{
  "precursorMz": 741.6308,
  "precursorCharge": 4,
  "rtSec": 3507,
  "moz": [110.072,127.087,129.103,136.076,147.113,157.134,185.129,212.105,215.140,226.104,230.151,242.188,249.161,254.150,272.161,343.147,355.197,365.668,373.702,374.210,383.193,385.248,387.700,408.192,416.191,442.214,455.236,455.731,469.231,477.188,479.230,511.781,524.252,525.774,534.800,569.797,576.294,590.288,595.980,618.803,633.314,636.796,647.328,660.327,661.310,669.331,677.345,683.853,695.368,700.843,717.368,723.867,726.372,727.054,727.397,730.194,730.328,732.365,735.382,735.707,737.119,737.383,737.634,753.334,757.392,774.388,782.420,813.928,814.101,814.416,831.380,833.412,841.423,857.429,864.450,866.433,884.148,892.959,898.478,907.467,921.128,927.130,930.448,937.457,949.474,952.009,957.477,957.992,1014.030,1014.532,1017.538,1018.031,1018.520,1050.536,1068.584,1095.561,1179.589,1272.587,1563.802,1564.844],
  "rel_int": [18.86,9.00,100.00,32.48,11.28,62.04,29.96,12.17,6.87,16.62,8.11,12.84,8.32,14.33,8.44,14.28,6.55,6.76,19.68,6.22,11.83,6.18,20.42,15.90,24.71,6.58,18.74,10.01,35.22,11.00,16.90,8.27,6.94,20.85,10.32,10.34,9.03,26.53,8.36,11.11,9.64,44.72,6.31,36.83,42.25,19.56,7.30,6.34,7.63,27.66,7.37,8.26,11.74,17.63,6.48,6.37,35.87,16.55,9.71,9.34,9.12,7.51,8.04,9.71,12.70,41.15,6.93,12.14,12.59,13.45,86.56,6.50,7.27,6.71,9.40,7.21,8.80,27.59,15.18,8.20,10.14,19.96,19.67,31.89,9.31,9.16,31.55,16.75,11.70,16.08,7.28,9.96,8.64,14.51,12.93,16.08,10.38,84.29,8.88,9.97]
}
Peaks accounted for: [(110.072, "imm(H)"), (129.103, "y1-H2O"), (136.076, "imm(Y)"), (147.113, "y1"), (157.134, "a2"), (185.129, "b2"), (212.105, "internal PN"), (215.140, "internal TL"), (230.151, "y2-H2O"), (242.188, "internal LK"), (254.150, "b3-H2O"), (272.161, "b3"), (365.668, "y7++"), (385.248, "internal GTLL"), (387.700, "b7++"), (408.192, "y3"), (416.191, "y8++"), (442.214, "internal PNMV"), (469.231, "b8++"), (477.188, "internal SDHH"), (479.230, "y4"), (524.252, "b5"), (525.774, "b9++"), (590.288, "b10++"), (618.803, "b11++"), (633.314, "a6"), (636.796, "y12++"), (660.327, "b12-H2O++"), (661.310, "b6"), (669.331, "b12++"), (700.843, "y13++"), (723.867, "y26++++"), (730.328, "y7"), (737.119, "precursor-H2O++++"), (737.383, "precursor-NH3++++"), (737.634, "precursor-NH3++++ M+1"), (757.392, "y14++"), (774.388, "b7"), (782.420, "b14++"), (813.928, "y15++"), (814.101, "y22+++"), (831.380, "y8"), (864.450, "y16++"), (892.959, "y17++"), (927.130, "y25+++"), (930.448, "y9"), (937.457, "b8"), (952.009, "b17++"), (957.477, "y18++"), (1014.030, "y19++"), (1014.532, "y19++ M+1"), (1017.538, "b18++"), (1018.031, "b18++ M+1"), (1050.536, "b9"), (1095.561, "y20++"), (1179.589, "b10"), (1272.587, "y12"), (1563.802, "b14")]
Interpretation: ALSDHHIYLEGTLLKPNMVTGGHAC(cam)TK
Certainty: 0.99
Next best: none close
Modified residues: carbamidomethylation on C25; Error: +5.0 ppm; Share of listed intensity explained: 75%; Backbone bonds with an ion: 21 of 26; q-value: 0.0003; Species: Pogona vitticeps

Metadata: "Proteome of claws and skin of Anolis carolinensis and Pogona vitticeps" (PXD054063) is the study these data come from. The study's record names Anolis carolinensis and Pogona vitticeps. The study tests whether genes linked to claws (hair keratin homologs and epidermal differentiation complex genes EDYM1 and EDCCs) are expressed as proteins in lizard claws. Claws or claw-bearing toes and skin of the green anole and bearded dragon were compared by shotgun proteomics. The sample: material: back skin. Enzyme: trypsin. Instrument and fragmentation method: Orbitrap Exploris 480, HCD.